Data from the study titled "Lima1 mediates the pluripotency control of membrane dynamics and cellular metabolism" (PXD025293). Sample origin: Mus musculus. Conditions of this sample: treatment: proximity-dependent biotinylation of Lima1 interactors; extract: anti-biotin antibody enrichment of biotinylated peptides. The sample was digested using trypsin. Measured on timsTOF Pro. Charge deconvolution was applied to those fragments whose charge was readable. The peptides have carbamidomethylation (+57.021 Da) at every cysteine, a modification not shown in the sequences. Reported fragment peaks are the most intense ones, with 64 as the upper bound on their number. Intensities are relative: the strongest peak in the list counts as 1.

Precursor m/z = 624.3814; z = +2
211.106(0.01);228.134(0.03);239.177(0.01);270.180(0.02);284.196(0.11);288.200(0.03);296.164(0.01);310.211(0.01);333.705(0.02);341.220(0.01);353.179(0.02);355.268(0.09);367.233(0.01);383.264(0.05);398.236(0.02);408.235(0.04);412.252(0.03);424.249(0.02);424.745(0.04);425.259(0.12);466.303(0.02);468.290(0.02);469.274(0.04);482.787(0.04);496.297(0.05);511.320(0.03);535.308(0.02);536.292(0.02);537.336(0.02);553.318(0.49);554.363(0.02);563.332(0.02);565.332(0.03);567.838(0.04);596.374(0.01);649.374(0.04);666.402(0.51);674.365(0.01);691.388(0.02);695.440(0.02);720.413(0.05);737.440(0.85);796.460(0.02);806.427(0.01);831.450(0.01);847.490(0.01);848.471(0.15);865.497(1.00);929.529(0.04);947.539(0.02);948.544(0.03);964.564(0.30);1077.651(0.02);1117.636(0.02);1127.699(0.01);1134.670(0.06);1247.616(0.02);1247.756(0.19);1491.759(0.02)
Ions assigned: 228.134 internal VQ, 270.180 internal GLV, 284.196 b3, 288.200 y2, 333.705 y6 2+, 341.220 internal LVQ, 355.268 a4, 383.264 b4, 398.236 internal GLVQ, 408.235 y3-NH3, 412.252 internal LVQA, 425.259 y3, 482.787 y9 2+, 496.297 y4, 511.320 b5, 536.292 y5-NH3, 553.318 y5, 565.332 b6-NH3, 567.838 y11 2+, 649.374 y6-NH3, 666.402 y6, 695.440 b7, 720.413 y7-NH3, 737.440 y7, 848.471 y8-NH3, 865.497 y8, 947.539 y9-NH3, 964.564 y9, 1077.651 y10, 1117.636 y11-NH3, 1134.670 y11, 1247.756 p
Putative peptide: IGLVQALGAHLR
Confidence in the match: 0.99
Mods: none
Theoretical neutral mass: 1246.7510 Da
Share of listed intensity explained: 90%
Bond coverage: 10 of 11
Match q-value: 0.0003
Precursor neutral mass: 1246.748 Da
Specificity: one end was not made by the enzyme
Order not fixed by the main ion series: L11-R12